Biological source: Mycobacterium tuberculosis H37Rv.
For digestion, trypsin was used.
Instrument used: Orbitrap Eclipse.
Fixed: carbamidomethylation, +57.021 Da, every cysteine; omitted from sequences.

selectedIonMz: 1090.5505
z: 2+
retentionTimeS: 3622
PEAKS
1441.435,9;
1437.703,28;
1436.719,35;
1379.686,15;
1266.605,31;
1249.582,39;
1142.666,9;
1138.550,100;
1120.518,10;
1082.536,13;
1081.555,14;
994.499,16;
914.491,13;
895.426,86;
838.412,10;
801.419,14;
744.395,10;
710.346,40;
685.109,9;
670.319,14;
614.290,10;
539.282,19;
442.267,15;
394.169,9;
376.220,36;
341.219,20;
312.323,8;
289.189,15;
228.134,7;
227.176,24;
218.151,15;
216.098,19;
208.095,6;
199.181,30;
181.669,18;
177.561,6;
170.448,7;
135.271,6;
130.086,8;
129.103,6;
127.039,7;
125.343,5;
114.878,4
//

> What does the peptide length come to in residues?
Its length is 23 residues.

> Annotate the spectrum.
218.151 -> y(2) +AK, 289.189 -> y(3) +A, 376.220 -> y(4) +S, 539.282 -> y(5) +Y, 710.346 -> y(7) +GN, 838.412 -> y(8) +Q, 895.426 -> y(9) +G, 994.499 -> y(10) +V, 1138.550 -> y(12) +GS, 1266.605 -> y(13) +Q, 1379.686 -> y(14) +L, 1436.719 -> y(15) +G, 227.176 -> b(2) +II, 341.219 -> b(3) +N, 442.267 -> b(4) +T, 744.395 -> b(8), 801.419 -> b(9) +G, 914.491 -> b(10) +L, 129.103 -> y(1)-H2O, 130.086 -> y(1)-NH3, 1249.582 -> y(13)-NH3, 1082.536 -> b(12)-NH3, 199.181 -> a(2), 1081.555 -> p-H2O++, 216.098 -> internal NT, 228.134 -> internal IN

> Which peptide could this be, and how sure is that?
- IINTSSGAGLQGSVGQGNYSAAK (confidence 99%)

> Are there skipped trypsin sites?
None present.

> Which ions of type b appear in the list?
b2, b3, b4, b8, b9 and b10.

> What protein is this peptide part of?
Probable short-chain type dehydrogenase/reductase (Rv3548c, P71853), residues 156 to 178.